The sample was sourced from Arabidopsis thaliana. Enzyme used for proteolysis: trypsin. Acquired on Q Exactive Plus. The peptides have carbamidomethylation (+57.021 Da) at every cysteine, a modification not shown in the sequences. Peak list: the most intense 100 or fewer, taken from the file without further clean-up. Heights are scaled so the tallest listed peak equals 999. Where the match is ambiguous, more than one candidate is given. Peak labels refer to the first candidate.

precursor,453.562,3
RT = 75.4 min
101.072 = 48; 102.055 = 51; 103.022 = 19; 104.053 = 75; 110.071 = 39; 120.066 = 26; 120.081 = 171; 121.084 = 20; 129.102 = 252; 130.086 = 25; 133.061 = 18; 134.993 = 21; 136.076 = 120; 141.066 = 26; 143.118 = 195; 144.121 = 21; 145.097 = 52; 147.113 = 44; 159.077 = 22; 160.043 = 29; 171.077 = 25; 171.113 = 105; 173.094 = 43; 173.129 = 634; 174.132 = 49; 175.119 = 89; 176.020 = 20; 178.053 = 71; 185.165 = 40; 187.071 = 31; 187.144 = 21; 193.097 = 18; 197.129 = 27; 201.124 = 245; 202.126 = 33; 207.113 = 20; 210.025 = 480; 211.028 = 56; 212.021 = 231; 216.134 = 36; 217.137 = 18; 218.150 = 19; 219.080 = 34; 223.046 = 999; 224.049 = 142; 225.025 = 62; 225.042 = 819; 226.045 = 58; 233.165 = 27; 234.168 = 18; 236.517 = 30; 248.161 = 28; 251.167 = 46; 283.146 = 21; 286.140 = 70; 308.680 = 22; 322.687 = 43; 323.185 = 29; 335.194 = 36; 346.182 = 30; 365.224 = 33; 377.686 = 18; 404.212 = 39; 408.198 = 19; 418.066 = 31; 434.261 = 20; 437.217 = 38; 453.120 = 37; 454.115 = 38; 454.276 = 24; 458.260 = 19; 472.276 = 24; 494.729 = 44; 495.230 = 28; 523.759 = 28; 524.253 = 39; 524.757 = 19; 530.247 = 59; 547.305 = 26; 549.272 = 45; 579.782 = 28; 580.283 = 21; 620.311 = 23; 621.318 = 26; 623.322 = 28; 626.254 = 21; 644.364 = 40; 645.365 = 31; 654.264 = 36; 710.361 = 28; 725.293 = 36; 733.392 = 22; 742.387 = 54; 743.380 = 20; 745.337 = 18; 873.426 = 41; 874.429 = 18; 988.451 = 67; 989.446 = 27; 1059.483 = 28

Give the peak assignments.
102.055  y1-H2O
104.053  Imm-M
110.071  Imm-H
120.066  y1
173.129  a2
174.132  a2 13C
201.124  b2
202.126  b2 13C
248.161  y2
286.140  int(VAD)
335.194  y3
408.198  int(GNHV)
434.261  y4
437.217  y8^2
494.729  y9^2
495.230  y9^2 13C
530.247  y10^2
579.782  y11^2
580.283  y11^2 13C
620.311  b12^2
742.387  y7
873.426  y8
874.429  y8 13C
988.451  y9
1059.483  y10

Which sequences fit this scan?
SLVADMGNHVSKT, 0.99